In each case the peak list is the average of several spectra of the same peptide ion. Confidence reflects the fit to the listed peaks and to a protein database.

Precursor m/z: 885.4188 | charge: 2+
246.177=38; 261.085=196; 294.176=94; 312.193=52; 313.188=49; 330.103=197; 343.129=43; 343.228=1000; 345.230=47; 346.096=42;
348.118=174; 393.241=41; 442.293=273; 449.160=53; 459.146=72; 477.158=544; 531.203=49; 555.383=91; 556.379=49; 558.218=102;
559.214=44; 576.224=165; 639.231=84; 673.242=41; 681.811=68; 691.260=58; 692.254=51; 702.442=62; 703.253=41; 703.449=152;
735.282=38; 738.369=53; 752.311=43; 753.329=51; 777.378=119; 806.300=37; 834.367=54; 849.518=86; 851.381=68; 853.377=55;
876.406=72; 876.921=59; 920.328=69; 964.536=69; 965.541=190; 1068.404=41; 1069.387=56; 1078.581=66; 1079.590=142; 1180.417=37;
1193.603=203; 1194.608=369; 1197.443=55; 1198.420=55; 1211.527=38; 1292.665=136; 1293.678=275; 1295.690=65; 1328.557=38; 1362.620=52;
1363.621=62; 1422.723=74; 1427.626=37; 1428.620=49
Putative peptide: DTMEVDN[Deamidated]DFFLVPVK, 99%
Modifications: deamidation on N7
Molecular formula: C80H120N16O27S
Monoisotopic mass: 1768.8230 Da
Backbone bonds with an ion: 12 of 14
Order taken from the database: D1-T2, V14-K15
Labelled peaks: y_2 (246.177), internal ME (261.085), b_3-H2O (330.103), y_3 (343.228), b_3 (348.118), y_4 (442.293), b_4-H2O (459.146), b_4 (477.158), y_5 (555.383), y_5 isotope (556.379), b_5-H2O (558.218), b_5-H2O isotope (559.214), b_5 (576.224), b_6-H2O (673.242), b_6 (691.260), b_6 isotope (692.254), y_6 (702.442), y_13++ (777.378), b_7 (806.300), y_7 (849.518), p-H2O++ (876.406), p-NH3++ (876.921), y_8 (964.536), b_9 (1068.404), y_9 (1079.590), y_10 (1194.608), b_10-H2O (1197.443), b_10-NH3 (1198.420), y_11 (1293.678), b_11 (1328.557), y_12 (1422.723), b_12 (1427.626), b_12 isotope (1428.620)

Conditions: The sample under study is from Zea mays. Fragmentation mode: CID.